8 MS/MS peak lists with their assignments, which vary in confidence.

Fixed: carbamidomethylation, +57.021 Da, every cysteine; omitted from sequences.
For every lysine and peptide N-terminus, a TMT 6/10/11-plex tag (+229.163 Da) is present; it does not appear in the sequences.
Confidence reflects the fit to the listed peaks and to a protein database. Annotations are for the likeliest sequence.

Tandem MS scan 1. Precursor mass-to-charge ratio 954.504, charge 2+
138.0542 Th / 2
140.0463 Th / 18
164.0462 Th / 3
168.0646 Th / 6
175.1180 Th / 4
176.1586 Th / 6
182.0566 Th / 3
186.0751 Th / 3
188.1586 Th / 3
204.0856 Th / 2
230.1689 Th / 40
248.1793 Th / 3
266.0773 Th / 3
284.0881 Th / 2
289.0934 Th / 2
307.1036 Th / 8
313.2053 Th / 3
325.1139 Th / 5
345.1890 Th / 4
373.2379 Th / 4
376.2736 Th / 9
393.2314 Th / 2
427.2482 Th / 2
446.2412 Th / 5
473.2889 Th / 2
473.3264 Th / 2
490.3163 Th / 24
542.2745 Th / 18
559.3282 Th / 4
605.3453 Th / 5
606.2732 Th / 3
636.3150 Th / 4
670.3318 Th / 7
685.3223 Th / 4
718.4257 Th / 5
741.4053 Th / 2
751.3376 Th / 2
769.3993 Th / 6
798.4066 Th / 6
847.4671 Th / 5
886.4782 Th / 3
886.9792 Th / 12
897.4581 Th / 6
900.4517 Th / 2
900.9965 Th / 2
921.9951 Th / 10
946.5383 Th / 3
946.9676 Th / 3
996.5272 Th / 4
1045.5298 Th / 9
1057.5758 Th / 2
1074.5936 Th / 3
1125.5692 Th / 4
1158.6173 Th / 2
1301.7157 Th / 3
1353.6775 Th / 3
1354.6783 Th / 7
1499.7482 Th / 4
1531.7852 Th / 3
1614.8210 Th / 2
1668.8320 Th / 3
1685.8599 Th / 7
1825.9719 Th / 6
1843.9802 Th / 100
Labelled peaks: 376.2736 [y1 +K], 490.3163 [y2 +N], 605.3453 [y3 +D], 718.4257 [y4 +I], 847.4671 [y5 +E], 946.5383 [y6 +V], 1074.5936 [y7 +Q], 1301.7157 [y9 +QV], 606.2732 [b3 +M[+15.9949]ND], 473.2889 [y2-NH3], 1057.5758 [y7-NH3], 427.2482 [b2-CH4SO], 542.2745 [b3-CH4SO], 670.3318 [b4-CH4SO], 769.3993 [b5-CH4SO], 897.4581 [b6-CH4SO], 996.5272 [b7-CH4SO], 1125.5692 [b8-CH4SO], 1353.6775 [b10-CH4SO], 921.9951 [parent-CH4SO++], 230.1689 [whole tag], 1354.6783 [b10-CH4SO iso1]
Peptide candidates:
1. M[+15.9949]NDQVQVEIDNK picked at isotope +1 - very likely, 90%

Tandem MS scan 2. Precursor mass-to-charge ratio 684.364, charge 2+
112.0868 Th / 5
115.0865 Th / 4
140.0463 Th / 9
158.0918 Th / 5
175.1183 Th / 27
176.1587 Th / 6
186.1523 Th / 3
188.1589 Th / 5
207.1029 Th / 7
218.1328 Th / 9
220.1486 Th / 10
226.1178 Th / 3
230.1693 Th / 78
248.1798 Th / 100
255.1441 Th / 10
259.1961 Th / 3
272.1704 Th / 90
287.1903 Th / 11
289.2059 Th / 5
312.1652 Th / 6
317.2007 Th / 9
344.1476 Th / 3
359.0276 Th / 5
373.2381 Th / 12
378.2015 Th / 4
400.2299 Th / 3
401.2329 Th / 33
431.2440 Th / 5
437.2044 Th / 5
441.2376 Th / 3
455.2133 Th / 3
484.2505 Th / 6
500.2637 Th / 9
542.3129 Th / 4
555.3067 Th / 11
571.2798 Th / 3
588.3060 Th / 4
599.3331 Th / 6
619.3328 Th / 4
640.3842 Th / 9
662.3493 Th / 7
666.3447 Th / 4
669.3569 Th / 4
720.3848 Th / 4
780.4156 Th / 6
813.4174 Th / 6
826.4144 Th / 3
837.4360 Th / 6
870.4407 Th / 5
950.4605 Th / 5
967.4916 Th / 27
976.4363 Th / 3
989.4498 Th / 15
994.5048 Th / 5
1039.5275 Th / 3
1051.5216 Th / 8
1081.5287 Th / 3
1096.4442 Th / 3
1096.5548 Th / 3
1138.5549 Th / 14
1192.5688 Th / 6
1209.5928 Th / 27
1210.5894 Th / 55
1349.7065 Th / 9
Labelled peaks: 175.1183 [y1 +R], 588.3060 [y6], 813.4174 [y8 +PQ], 870.4407 [y9 +G], 967.4916 [y10 +P], 484.2505 [y10++], 1081.5287 [y11 +N], 287.1903 [b1 +G], 401.2329 [b2 +N], 555.3067 [b4 +PG], 780.4156 [b6 +PQ], 837.4360 [b7 +G], 158.0918 [y1-NH3], 571.2798 [y6-NH3], 950.4605 [y10-NH3], 259.1961 [a1], 373.2381 [a2], 112.0868 [R-NH3 immonium], 230.1693 [whole tag]
Peptide candidates:
1. GNPGPQGPTGTR - near certain, 99%

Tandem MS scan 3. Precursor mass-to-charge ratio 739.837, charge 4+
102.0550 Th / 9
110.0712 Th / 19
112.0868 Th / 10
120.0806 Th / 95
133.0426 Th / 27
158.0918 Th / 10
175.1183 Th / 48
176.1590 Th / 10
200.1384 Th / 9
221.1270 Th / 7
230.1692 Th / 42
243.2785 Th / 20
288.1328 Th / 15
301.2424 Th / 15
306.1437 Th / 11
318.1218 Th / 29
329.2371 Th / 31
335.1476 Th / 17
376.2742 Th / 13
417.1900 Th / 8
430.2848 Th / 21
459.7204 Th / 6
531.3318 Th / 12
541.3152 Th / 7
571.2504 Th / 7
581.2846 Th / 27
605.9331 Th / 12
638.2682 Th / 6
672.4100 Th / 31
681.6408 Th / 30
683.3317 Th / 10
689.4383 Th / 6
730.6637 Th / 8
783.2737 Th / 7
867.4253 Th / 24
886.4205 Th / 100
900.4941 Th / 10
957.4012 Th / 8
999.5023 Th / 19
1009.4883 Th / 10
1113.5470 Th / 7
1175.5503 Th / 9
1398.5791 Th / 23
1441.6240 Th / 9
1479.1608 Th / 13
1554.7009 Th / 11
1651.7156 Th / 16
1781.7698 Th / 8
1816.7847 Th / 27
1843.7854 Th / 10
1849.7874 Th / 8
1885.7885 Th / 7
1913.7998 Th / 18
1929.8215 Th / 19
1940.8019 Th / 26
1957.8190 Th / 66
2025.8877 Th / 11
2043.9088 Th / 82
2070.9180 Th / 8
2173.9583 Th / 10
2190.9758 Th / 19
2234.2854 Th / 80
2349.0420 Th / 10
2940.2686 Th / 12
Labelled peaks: no ion series assigned
Peptide candidates: no confident match

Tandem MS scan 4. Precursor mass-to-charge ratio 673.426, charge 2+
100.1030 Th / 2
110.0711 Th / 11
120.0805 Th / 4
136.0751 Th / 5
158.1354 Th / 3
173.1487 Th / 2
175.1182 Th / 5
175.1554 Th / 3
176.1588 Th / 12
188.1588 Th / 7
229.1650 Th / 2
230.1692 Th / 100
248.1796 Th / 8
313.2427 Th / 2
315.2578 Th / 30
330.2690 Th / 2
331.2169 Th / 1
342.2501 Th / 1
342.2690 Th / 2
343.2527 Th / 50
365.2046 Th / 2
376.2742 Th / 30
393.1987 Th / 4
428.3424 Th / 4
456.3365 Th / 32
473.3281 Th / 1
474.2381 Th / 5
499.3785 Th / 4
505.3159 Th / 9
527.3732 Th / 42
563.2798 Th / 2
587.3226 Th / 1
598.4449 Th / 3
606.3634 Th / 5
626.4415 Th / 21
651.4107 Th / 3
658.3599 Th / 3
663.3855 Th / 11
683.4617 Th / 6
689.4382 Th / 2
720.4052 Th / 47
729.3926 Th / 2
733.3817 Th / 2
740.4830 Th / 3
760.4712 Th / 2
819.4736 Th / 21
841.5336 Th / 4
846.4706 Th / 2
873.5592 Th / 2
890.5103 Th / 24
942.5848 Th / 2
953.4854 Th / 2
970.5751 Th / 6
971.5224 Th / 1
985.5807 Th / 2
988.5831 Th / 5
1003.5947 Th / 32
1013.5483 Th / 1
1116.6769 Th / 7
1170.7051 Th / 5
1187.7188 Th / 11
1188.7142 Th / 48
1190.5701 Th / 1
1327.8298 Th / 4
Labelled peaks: 376.2742 [y1 +K], 505.3159 [y2 +E], 606.3634 [y3 +T], 663.3855 [y4 +G], 720.4052 [y5 +G], 819.4736 [y6 +V], 890.5103 [y7 +A], 1003.5947 [y8 +L], 343.2527 [b1 +I], 456.3365 [b2 +L], 527.3732 [b3 +A], 626.4415 [b4 +V], 683.4617 [b5 +G], 740.4830 [b6 +G], 841.5336 [b7 +T], 970.5751 [b8 +E], 985.5807 [y8-H2O], 315.2578 [a1], 428.3424 [a2], 499.3785 [a3], 598.4449 [a4], 230.1692 [whole tag]
Peptide candidates:
1. ILAVGGTEK - near certain, 99%

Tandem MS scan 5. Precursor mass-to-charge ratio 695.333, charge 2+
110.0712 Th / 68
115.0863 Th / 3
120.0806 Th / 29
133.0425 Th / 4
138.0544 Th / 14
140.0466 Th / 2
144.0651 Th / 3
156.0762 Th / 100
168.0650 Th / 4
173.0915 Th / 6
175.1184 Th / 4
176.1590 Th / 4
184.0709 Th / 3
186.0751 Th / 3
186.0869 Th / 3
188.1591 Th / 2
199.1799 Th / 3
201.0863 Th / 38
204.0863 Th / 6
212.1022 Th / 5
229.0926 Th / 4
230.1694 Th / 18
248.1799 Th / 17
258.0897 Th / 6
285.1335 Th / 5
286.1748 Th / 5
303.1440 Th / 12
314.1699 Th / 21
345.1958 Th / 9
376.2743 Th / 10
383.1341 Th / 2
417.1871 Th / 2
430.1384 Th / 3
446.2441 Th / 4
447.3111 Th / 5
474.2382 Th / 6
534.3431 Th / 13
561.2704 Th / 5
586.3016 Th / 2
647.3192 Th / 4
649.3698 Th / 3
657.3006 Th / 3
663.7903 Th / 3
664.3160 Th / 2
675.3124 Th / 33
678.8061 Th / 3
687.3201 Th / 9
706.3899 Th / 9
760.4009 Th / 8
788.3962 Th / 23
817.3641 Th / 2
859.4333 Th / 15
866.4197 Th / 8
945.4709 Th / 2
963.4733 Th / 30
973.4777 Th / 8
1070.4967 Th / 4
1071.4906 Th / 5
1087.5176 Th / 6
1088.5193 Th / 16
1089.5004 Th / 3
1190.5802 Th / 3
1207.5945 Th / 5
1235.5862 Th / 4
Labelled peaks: 156.0762 [y1 +H], 303.1440 [y2 +F], 417.1871 [y3 +N], 345.1958 [b1 +D], 474.2382 [b2 +E], 561.2704 [b3 +S], 675.3124 [b4 +N], 788.3962 [b5 +L], 859.4333 [b6 +A], 973.4777 [b7 +N], 1087.5176 [b8 +N], 285.1335 [y2-H2O], 657.3006 [b4-H2O], 1070.4967 [b8-NH3], 446.2441 [a2], 647.3192 [a4], 760.4009 [a5], 186.0869 [internal-AN], 229.0926 [internal-NN], 110.0712 [H immonium], 120.0806 [F immonium], 230.1694 [whole tag]
Peptide candidates:
1. DESNLANNFH - near certain, 99%

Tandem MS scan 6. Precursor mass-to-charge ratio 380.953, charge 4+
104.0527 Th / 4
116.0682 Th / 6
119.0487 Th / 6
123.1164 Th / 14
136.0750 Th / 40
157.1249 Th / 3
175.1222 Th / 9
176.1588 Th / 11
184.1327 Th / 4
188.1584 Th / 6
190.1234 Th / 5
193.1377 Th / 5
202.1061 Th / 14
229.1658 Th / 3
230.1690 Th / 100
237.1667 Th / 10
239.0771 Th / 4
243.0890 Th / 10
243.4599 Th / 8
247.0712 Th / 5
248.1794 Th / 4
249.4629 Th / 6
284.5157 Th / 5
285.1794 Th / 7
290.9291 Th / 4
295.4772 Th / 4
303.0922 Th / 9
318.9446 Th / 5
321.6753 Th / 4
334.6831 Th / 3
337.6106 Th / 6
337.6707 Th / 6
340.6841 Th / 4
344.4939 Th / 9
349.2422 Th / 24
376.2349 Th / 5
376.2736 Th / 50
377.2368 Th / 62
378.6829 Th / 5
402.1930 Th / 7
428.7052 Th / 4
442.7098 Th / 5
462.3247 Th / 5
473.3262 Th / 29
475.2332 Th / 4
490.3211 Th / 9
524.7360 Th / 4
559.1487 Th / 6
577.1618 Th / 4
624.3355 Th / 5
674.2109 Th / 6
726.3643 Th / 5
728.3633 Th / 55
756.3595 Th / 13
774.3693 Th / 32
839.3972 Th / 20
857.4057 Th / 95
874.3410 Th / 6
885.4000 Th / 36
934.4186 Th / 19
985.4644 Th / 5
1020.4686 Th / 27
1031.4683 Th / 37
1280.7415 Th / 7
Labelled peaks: 376.2736 [y1 +K], 473.3262 [y2 +P], 237.1667 [y2++], 402.1930 [y4++ +E[+37.9469]Y], 934.4186 [y5 +M], 1031.4683 [y6 +P], 377.2368 [b1 +F], 490.3211 [b2 +L], 885.4000 [b5 +PME[+37.9469]], 349.2422 [a1], 462.3247 [a2], 857.4057 [a5], 559.1487 [internal-PME[+37.9469]Y], 104.0527 [M immonium], 136.0750 [Y immonium], 230.1690 [whole tag]
Peptide candidates:
1. FLPMEYPK with a calcium ion in place of two protons (+37.947 Da); the site is not settled - very likely, 90%

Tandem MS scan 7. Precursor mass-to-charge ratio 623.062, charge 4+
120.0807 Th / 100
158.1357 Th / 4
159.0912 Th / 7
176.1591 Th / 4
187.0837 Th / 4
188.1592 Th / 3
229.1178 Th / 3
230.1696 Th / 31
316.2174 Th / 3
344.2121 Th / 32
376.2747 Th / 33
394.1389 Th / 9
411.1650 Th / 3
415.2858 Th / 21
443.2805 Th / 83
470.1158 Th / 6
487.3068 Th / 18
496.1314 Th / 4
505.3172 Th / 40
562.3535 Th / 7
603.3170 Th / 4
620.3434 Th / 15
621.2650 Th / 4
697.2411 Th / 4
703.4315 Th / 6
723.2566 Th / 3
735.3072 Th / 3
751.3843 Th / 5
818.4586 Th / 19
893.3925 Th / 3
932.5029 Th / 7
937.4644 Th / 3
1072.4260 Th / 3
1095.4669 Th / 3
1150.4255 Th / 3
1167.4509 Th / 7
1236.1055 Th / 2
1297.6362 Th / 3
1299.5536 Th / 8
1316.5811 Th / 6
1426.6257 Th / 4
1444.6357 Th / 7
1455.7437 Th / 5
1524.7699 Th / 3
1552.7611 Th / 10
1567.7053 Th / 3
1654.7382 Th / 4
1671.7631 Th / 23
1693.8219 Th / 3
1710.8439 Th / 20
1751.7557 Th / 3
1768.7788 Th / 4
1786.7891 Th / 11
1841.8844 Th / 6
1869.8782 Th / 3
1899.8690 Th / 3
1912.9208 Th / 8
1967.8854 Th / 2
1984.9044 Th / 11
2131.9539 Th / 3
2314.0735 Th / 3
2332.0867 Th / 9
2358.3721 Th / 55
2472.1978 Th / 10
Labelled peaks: no ion series assigned
Peptide candidates: none found

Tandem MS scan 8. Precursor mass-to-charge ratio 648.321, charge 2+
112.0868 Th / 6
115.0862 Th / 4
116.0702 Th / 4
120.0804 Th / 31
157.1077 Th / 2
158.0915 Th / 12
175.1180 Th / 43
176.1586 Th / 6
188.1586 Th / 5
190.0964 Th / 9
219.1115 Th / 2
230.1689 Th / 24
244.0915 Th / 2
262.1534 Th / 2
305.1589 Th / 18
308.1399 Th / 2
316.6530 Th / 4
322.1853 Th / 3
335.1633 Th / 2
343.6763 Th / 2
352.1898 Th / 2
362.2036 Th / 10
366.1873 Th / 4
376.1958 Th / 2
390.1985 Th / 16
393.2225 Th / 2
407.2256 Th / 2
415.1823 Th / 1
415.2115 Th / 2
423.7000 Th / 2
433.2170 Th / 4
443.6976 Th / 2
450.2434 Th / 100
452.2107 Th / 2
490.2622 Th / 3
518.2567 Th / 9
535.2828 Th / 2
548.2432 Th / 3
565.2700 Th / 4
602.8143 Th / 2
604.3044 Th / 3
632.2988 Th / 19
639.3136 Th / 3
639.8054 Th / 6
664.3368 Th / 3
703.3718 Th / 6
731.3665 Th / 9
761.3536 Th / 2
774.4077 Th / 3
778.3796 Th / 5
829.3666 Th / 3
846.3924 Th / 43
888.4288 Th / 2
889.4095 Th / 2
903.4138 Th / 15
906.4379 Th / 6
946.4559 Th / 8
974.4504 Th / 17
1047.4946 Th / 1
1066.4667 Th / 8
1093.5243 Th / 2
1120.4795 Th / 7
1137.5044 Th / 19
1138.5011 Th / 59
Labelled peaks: 175.1180 [y1 +R], 322.1853 [y2 +F], 393.2225 [y3 +A], 450.2434 [y4 +G], 565.2700 [y5 +N[+0.9840]], 664.3368 [y6 +V], 778.3796 [y7 +N], 906.4379 [y8 +Q], 390.1985 [b1 +C], 518.2567 [b2 +Q], 632.2988 [b3 +N], 731.3665 [b4 +V], 846.3924 [b5 +N[+0.9840]], 903.4138 [b6 +G], 974.4504 [b7 +A], 157.1077 [y1-H2O], 158.0915 [y1-NH3], 305.1589 [y2-NH3], 376.1958 [y3-NH3], 433.2170 [y4-NH3], 548.2432 [y5-NH3], 761.3536 [y7-NH3], 889.4095 [y8-NH3], 829.3666 [b5-NH3], 362.2036 [a1], 490.2622 [a2], 604.3044 [a3], 703.3718 [a4], 946.4559 [a7], 639.3136 [parent-H2O++], 639.8054 [parent-NH3++], 219.1115 [internal-AF], 244.0915 [internal-N[+0.9840]GA], 112.0868 [R-NH3 immonium], 120.0804 [F immonium], 230.1689 [whole tag]
Peptide candidates:
1. CQNVN[+0.9840]GAFR - near certain, 99%

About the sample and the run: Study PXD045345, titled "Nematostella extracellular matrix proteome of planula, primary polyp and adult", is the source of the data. Source species: Nematostella vectensis. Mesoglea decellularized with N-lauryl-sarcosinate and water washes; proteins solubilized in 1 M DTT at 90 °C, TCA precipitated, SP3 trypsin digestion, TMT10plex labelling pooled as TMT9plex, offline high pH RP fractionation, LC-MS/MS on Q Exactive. The sample was digested using trypsin. Instrument | Q Exactive.